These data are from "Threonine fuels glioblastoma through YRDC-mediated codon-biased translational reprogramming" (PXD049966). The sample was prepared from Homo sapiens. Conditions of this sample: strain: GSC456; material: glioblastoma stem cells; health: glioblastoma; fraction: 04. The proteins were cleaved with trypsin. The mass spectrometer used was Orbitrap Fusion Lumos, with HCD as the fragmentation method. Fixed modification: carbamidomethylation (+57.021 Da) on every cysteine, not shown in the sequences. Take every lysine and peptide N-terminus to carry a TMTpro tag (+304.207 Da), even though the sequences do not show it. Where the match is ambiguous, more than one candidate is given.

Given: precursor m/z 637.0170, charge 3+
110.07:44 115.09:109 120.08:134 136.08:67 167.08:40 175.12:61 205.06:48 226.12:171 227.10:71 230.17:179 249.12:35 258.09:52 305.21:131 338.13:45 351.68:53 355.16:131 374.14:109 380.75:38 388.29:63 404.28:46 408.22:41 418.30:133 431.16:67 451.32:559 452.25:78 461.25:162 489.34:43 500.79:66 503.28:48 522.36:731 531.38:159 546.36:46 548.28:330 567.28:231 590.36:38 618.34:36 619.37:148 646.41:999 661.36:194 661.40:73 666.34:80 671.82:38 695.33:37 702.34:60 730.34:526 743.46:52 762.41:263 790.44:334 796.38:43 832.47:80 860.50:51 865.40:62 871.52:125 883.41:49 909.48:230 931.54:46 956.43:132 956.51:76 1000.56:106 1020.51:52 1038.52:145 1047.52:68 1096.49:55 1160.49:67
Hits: {"LLDPQEFTLSGTQR": 0.99}
Monoisotopic mass: 1908.0277 Da
Mass error: +0.8 ppm
Explained intensity: 40%
Cleavages seen: 11 of 13
Neutral mass: 1908.029 Da
Matched peaks: 120.08 = imm. F, 175.12 = y1, 305.21 = cleaved tag, 355.16 = internal-PQE, 418.30 = b1, 461.25 = y4, 531.38 = b2, 548.28 = y5, 646.41 = b3, 661.36 = y6, 743.46 = b4, 762.41 = y7, 871.52 = b5, 909.48 = y8, 1000.56 = b6, 1020.51 = y9-H2O, 1038.52 = y9